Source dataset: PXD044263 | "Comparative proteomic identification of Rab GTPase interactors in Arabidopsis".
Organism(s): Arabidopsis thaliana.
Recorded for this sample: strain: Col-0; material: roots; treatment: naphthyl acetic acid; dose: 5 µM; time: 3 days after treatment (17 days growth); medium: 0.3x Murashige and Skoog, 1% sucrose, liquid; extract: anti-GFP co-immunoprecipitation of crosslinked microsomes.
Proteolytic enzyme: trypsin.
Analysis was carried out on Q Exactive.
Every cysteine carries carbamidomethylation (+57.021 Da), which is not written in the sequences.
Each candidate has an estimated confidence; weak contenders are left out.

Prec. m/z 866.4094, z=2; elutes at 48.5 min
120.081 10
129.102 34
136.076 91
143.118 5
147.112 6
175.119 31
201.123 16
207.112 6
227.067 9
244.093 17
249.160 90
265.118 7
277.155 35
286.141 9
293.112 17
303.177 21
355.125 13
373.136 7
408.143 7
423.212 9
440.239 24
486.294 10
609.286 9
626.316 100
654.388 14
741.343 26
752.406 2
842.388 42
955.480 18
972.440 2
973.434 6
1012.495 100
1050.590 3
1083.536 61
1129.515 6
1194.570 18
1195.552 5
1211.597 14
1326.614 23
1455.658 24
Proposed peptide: LYEDQAGLTDWHQR
Confidence: 0.99
Modified residues: none
Formula: C76H110N22O25
Theoretical neutral mass: 1730.8012 Da
Cleavages seen: 12 of 13
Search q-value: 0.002
Neutral mass: 1730.804 Da
Specificity: one end was not made by the enzyme
Fragment annotation: 175.119 is y1, 303.177 is y2, 440.239 is y3, 626.316 is y4, 741.343 is y5, 842.388 is y6, 955.480 is y7, 1012.495 is y8, 1083.536 is y9, 1211.597 is y10, 1326.614 is y11, 1455.658 is y12, 277.155 is b2, 423.212 is y3-NH3, 609.286 is y4-NH3, 1194.570 is y10-NH3, 249.160 is a2, 244.093 is DQ internal, 265.118 is YE-CO internal, 293.112 is YE internal, 355.125 is EDQ-H2O internal, 373.136 is EDQ internal, 408.143 is YED internal, 136.076 is Imm-Y